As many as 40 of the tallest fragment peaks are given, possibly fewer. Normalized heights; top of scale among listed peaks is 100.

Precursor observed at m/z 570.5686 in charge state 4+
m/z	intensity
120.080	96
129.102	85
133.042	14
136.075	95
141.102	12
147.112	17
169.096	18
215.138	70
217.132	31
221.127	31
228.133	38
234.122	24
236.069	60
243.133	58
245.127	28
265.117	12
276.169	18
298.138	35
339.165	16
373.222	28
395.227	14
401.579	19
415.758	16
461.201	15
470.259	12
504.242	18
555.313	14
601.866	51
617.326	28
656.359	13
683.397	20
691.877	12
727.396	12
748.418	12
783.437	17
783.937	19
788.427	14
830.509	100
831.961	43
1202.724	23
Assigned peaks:
147.112,y(1)
395.227,y(3)
830.509,y(7)
415.758,y(7) 2+
1202.724,y(10)
601.866,y(10) 2+
401.579,y(10) 3+
683.397,y(11) 2+
783.437,y(13) 2+
831.961,y(14) 2+
243.133,b(2)
470.259,b(4)
617.326,b(5)
129.102,y(1)-H2O
276.169,y(2)-H2O
215.138,a(2)
141.102,internal PA-CO
169.096,internal PA
217.132,internal FP-CO
228.133,internal IN
245.127,internal FP
298.138,internal PAE
373.222,internal PFK
461.201,internal PAEY
504.242,internal EINF
120.080,imm. F
136.075,imm. Y
783.937,y(13) 2+ isotope
Best match: IEINFPAEYPFKPPKITFK
Match confidence: 99%
Theoretical neutral mass: 2278.2402 Da
Mass error: +2.2 ppm
Intensity explained: 81%
Backbone bonds with an ion: 9 of 18
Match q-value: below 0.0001
Neutral mass: 2278.245 Da
Residues whose order the peaks leave open: I1-E2, I3-N4, A7-E8, P10-K12, P13-I16, T17-F18

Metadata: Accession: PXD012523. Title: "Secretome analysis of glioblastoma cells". The sample comes from Homo sapiens. Sample conditions: strain: LN308 glioblastoma cell line; material: conditioned medium (secretome); medium: serum-free DMEM; extract: ethanol-precipitated proteins, tryptic digest. For digestion, trypsin was used. Instrument: Q Exactive (fragmentation by HCD).